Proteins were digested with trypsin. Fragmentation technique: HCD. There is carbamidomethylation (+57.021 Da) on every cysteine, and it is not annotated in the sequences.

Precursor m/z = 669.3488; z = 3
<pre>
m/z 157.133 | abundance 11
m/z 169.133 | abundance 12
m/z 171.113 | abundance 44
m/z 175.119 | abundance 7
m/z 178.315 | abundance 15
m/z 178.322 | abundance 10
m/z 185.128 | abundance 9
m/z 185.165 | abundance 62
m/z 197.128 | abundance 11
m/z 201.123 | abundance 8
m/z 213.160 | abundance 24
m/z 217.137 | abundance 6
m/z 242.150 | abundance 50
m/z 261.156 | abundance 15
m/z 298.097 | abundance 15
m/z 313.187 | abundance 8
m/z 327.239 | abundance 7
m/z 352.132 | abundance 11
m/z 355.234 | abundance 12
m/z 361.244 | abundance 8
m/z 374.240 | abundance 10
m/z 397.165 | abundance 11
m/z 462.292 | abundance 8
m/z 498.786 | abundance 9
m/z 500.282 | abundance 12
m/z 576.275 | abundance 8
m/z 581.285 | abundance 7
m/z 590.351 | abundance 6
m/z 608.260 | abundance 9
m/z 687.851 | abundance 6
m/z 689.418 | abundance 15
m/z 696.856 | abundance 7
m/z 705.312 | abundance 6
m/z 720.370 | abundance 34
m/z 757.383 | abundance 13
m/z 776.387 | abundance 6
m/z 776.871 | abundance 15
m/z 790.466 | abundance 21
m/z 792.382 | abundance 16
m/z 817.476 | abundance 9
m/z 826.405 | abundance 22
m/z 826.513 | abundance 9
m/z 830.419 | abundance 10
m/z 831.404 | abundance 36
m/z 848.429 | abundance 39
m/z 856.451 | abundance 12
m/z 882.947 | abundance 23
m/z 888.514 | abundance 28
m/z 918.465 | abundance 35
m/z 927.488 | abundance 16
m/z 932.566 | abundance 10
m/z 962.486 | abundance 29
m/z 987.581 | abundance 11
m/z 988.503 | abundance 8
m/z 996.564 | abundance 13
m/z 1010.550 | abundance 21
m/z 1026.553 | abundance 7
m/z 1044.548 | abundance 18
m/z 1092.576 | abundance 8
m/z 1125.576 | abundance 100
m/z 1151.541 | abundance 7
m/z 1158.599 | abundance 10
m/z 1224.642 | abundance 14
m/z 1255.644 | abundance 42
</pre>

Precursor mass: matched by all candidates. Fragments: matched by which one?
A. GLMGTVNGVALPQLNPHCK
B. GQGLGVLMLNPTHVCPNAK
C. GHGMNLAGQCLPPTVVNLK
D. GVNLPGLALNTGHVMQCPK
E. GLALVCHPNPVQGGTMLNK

E

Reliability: 99%
Ion assignments:
mz,ion
261.156,y(2)
374.240,y(3)
720.370,y(7)
1044.548,y(10)
1255.644,y(12)
696.856,y(13)++
776.871,y(14)++
826.405,y(15)++
882.947,y(16)++
918.465,y(17)++
171.113,b(2)
242.150,b(3)
355.234,b(4)
962.486,b(9)
1158.599,b(11)
831.404,y(8)-NH3
687.851,y(13)-H2O++
327.239,a(4)
157.133,LA-CO internal
169.133,PV-CO internal
185.128,LA internal
197.128,PV internal
298.097,CH internal
397.165,VCH internal
Another precursor seems to contribute: IVDGYTNITTLK [z=2] - b(2) 213.160, y(3) 361.244, y(4) 462.292, y(6) 689.418, y(7) 790.466, y(9) 1010.550, y(10) 1125.576, y(11) 1224.642